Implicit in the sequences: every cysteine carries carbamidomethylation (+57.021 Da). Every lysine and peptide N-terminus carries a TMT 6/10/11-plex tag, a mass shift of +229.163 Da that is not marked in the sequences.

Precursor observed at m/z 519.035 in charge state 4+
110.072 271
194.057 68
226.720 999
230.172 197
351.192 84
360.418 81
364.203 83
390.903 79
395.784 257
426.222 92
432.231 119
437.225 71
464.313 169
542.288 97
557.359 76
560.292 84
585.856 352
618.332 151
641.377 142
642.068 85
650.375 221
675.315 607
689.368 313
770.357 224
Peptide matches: {"DSQDVEGGEHGKK": "fairly confident, 90%"}
Molecular formula: C79[13C]12H148N21[15N]3O30; Share of listed intensity explained: 53%; Residues the ladder does not order: D1-S2, G7-E9, G11-K13
Ion assignments: y3^2 at 395.784, y4^2 at 464.313, y7^2 at 585.856, y7^3 at 390.903, y8^2 at 650.375, b2 at 432.231, b3 at 560.292, b4 at 675.315, y8-H2O^2 at 641.377, b3-H2O at 542.288, imm(H) at 110.072, tag ion at 230.172

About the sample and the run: Material from Arabidopsis thaliana was analysed. The sample: material: whole seedlings. Proteins were digested with trypsin. Instrument used: Q Exactive. Fragmentation used: HCD.